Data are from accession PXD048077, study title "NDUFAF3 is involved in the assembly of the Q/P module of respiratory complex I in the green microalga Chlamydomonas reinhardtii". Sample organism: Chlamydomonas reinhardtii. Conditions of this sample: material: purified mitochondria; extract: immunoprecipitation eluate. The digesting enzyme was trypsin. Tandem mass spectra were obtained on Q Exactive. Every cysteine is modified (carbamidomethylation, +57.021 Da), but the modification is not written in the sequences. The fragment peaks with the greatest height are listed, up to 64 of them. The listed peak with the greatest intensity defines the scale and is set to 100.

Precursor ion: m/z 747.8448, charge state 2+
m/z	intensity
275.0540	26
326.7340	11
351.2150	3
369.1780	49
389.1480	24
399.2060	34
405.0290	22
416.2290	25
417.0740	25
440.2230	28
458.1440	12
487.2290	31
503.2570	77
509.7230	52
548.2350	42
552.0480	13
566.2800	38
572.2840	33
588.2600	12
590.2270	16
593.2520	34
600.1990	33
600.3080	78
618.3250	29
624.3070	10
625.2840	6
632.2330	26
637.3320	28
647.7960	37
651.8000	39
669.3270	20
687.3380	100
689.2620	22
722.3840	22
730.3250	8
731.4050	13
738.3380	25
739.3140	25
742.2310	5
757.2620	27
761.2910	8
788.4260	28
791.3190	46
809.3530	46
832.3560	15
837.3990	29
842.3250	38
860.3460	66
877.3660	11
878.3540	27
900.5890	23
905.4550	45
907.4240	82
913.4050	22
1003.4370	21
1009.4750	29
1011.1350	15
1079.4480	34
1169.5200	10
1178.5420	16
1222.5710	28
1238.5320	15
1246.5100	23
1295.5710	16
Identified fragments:
* 416.2290 = y4
* 503.2570 = y5 +S
* 600.3080 = y6 +P
* 687.3380 = y7 +S
* 907.4240 = y9 +GY
* 647.7960 = y13 2+
* 588.2600 = b6
* 1079.4480 = b11
* 669.3270 = y7-H2O
* 791.3190 = b8-NH3
* 877.3660 = b9-H2O
* 878.3540 = b9-NH3
* 1246.5100 = b13-NH3
* 369.1780 = SPSP internal
Proposed peptide: SLGNDTGYSPSPSGR
Assignment confidence: 0.90
Mods: none; Formula: C61H95N19O25; Monoisotopic mass: 1493.6746 Da; Error: +0.3 ppm; Share of listed intensity explained: 34%; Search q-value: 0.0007; Protein: Uncharacterized protein (CHLRE_16g668350v5, A8ISL9); Residues the ladder does not order: S1-L2, G3-T6, G7-Y8, P12-R15